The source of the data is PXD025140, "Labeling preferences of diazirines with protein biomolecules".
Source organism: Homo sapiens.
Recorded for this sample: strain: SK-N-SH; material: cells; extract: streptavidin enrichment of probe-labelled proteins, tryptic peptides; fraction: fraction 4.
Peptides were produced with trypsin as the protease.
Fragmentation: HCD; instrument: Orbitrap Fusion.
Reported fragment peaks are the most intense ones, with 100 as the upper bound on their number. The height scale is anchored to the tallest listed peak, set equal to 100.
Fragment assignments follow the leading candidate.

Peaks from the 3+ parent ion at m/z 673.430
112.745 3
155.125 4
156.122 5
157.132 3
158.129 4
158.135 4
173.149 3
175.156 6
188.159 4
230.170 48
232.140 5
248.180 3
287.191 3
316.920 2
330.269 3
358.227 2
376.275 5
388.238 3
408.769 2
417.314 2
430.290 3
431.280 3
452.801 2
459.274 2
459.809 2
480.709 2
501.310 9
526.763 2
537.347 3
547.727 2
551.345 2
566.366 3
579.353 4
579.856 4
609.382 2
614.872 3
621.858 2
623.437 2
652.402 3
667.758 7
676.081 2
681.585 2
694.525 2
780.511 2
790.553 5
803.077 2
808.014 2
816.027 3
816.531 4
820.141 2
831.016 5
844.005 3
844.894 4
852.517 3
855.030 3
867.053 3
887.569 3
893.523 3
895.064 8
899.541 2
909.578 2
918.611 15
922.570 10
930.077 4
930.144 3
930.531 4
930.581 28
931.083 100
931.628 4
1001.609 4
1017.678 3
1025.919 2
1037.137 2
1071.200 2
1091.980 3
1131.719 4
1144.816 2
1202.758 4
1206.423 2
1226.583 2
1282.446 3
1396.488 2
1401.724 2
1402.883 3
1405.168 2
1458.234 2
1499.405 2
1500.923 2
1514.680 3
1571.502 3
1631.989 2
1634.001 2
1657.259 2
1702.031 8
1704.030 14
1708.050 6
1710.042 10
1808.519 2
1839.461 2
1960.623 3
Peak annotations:
tag ion: 230.17
y5: 918.61
b6²⁺: 501.31
p-NH3³⁺: 667.76
y1: 376.28
y3: 790.55
b4: 816.53
b8²⁺ iso1: 579.86
b8²⁺: 579.35
y7: 1131.72
y8: 1202.76
b6: 1001.61
b1: 287.19
y6: 1017.68
y10²⁺: 816.03
b9²⁺: 614.87
a3: 431.28
y7²⁺: 566.37
b2: 388.24
b5: 887.57
y5²⁺: 459.81
b4²⁺: 408.77
b3: 459.27
y9²⁺: 780.51
Match: [TMT6plex]-GTAK[TMT6plex]ANVGAGK[TMT6plex]K[TMT6plex]
Estimated probability: 99%
Monoisotopic mass: 2017.2819 Da
Cleavages seen: 10 of 11
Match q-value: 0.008
Protein: Small ribosomal subunit protein eS24 (RPS24, P62847)
Position in protein: 119-130
Order not shown by the fragments: G10-K11